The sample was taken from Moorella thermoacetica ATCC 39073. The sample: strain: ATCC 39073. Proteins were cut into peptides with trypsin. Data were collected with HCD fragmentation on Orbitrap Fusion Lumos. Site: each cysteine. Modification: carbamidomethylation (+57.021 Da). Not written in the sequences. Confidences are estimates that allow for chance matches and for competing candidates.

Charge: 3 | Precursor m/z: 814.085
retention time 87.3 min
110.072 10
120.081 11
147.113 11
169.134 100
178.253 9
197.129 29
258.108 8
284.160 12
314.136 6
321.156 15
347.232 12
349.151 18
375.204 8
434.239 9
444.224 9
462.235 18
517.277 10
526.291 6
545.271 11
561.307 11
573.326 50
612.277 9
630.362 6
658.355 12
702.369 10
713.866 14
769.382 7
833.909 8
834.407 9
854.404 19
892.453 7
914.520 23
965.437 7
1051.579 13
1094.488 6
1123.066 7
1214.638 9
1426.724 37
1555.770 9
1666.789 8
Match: PVSGGFLVQEPDYHVLEPESLK [very strong, 99%]
Chemical formula: C112H170N26O35; Theoretical neutral mass: 2439.2322 Da; Precursor neutral mass: 2439.233 Da
Marked peaks:
m/z 169.134: a(2)
m/z 573.326: y(5)
m/z 1426.724: y(12)
m/z 197.129: b(2)
m/z 914.520: y(8)
m/z 349.151: internal SGGF
m/z 713.866: y(12) 2+
m/z 1051.579: y(9)
m/z 347.232: y(3)
m/z 658.355: b(7)
m/z 284.160: b(3)
m/z 120.081: F immonium
m/z 545.271: b(6)
m/z 147.113: y(1)
m/z 702.369: y(6)
m/z 110.072: H immonium
m/z 517.277: a(6)
m/z 612.277: internal PDYHV
m/z 834.407: y(14)-NH3 2+ 13C
m/z 1214.638: y(10)
m/z 1555.770: y(13)
m/z 833.909: y(14)-NH3 2+
m/z 258.108: internal QE
m/z 375.204: internal GGFL
m/z 1666.789: y(14)-NH3
m/z 769.382: y(13)-H2O 2+
m/z 630.362: a(7)
m/z 526.291: y(9) 2+
m/z 314.136: internal PES